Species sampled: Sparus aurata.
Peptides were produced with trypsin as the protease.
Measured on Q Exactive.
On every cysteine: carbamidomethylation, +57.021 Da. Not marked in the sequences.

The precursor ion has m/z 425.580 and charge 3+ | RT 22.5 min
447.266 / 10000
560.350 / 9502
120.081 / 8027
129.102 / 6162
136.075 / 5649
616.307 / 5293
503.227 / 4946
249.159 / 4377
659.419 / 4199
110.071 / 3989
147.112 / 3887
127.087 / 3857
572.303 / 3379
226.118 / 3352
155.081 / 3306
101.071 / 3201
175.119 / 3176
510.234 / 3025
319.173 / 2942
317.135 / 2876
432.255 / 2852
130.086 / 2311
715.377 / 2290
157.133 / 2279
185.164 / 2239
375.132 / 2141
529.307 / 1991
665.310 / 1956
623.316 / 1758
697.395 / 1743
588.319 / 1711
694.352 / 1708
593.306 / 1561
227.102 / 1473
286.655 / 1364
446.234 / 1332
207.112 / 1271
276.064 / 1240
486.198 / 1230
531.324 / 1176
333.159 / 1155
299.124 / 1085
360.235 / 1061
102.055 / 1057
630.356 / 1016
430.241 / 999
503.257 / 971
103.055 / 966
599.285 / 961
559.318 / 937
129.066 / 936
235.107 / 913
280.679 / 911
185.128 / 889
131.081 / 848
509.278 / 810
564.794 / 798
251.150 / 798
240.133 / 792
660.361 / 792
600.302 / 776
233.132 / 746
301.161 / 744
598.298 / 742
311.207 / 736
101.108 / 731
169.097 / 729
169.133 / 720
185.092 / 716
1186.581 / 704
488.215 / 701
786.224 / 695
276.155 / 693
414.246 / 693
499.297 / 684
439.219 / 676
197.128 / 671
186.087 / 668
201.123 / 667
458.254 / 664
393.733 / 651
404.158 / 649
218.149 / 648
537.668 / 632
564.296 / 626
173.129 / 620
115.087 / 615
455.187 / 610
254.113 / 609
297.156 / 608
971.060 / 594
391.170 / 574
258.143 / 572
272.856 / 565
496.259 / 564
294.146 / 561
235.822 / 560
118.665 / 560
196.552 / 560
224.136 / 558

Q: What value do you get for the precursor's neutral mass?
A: 1273.718 Da, found by subtracting 1.00728 from the m/z and multiplying the difference by 3.

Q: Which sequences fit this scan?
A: KCDVIVISGRK
Confidence: 98%
Other candidates: -

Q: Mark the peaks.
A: a1 (101.108) | y1-H2O (129.102) | y1-NH3 (130.086) | y1 (147.112) | y4++ (224.136) | ISG-H2O internal (240.133) | ISG internal (258.143) | y5++ (280.679) | SGR internal (301.161) | y3 (360.235) | CDV internal (375.132) | b3 (404.158) | ISGR internal (414.246) | y4-NH3 (430.241) | y4 (447.266) | b8++ (458.254) | b4-NH3 (486.198) | CDVI internal (488.215) | b4 (503.227) | y5 (560.350) | a5 (588.319) | b5-H2O (598.298) | b5-NH3 (599.285) | b5 (616.307) | y6 (659.419) | b6 (715.377)

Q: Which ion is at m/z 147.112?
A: For m/z 147.112, the assignment is y1: the last residue (K), charge 1+.

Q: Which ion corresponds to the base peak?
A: The peak at m/z 447.266 belongs to y4, i.e. the last 4 residues (SGRK), charge 1+.

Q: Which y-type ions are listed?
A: y1, y3, y4, y5 and y6.